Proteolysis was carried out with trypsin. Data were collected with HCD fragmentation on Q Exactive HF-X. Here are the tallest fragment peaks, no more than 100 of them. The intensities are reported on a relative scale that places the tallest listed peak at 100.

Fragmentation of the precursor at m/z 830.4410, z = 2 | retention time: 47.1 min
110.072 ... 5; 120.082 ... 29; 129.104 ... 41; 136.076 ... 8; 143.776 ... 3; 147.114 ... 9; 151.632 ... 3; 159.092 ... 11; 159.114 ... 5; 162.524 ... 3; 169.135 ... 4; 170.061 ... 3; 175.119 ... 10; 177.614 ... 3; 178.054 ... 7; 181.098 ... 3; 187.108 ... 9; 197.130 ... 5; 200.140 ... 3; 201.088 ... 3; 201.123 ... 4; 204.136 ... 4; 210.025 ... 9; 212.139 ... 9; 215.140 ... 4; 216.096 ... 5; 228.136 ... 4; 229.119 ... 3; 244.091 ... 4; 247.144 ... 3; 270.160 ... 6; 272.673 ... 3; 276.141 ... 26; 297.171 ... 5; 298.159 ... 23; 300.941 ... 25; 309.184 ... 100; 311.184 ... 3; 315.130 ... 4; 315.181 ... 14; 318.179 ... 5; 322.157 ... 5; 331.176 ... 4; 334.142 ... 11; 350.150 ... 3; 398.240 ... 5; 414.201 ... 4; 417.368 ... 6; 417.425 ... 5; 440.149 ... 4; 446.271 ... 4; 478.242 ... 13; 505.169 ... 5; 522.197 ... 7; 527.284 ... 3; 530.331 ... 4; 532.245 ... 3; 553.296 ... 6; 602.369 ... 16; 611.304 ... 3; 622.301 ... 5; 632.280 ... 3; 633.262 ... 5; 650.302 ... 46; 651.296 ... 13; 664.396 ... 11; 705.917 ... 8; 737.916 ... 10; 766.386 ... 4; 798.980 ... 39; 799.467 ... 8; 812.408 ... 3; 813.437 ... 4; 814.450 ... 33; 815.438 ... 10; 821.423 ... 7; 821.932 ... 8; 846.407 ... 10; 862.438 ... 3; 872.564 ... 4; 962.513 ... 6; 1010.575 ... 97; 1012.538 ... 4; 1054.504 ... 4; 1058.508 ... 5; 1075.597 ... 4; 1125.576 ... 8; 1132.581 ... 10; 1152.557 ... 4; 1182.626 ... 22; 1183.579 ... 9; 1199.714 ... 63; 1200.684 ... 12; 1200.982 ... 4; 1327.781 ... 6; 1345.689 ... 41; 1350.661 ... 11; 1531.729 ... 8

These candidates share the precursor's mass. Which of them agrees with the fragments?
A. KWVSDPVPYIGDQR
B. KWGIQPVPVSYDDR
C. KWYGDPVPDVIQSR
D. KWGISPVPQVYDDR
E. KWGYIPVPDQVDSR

Answer: C
Ion matches (b and y): 5 for A, 5 for B, 14 for C, 5 for D and 6 for E.

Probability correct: 99%
Peak assignments:
m/z 1010.575: y9
m/z 650.302: b5
m/z 1345.689: y12
m/z 814.450: y7
m/z 298.159: b2-17
m/z 1182.626: y11
m/z 602.369: y5
m/z 315.181: b2
m/z 478.242: b3
m/z 159.092: imm(W)
m/z 846.407: b7
m/z 175.119: y1
m/z 1125.576: y10
m/z 136.076: imm(Y)
m/z 821.932: p-17^2
m/z 1531.729: y13
m/z 821.423: p-18^2
m/z 633.262: b5-17
m/z 1058.508: b9
m/z 622.301: a5
m/z 297.171: b2-18
m/z 766.386: y13^2
m/z 632.280: b5-18